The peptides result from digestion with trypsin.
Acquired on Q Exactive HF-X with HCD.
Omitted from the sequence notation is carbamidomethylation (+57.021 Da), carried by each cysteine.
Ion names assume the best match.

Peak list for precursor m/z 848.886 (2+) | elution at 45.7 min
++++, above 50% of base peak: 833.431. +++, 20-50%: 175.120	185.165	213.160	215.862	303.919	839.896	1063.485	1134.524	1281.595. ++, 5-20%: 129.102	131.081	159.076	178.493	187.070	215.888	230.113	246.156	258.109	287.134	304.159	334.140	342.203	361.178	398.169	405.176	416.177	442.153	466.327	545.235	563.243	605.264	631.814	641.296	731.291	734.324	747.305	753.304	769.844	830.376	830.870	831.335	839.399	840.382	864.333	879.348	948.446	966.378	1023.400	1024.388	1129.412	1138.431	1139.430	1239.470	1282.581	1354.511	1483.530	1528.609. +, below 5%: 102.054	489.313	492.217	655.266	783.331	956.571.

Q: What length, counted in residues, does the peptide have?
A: Residues: 16.

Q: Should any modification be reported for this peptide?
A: The answer is no.

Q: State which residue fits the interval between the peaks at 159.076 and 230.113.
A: A residue mass of 71.037, that of alanine (A), matches the observed gap of 71.037.

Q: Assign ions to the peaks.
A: 102.054 -> imm. E | 131.081 -> a2 | 159.076 -> b2 | 175.120 -> y1 | 187.070 -> internal GE | 230.113 -> b3 | 258.109 -> internal AGE | 287.134 -> b4 | 334.140 -> internal GEF | 398.169 -> b5-H2O | 405.176 -> internal AGEF | 416.177 -> b5 | 489.313 -> y4 | 545.235 -> b6-H2O | 563.243 -> b6 | 641.296 -> y11++ | 731.291 -> b8-H2O | 734.324 -> y13++ | 753.304 -> b15-NH3++ | 769.844 -> y14++ | 833.431 -> y7 | 840.382 -> parent-NH3++ | 864.333 -> b9 | 948.446 -> y8 | 1063.485 -> y9 | 1134.524 -> y10 | 1281.595 -> y11

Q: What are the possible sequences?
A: SAAGEFADDPCSSVKR [confident]

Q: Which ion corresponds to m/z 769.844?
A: The peak at m/z 769.844 is y14++: the last 14 residues (AGEFADDPCSSVKR), charge 2+.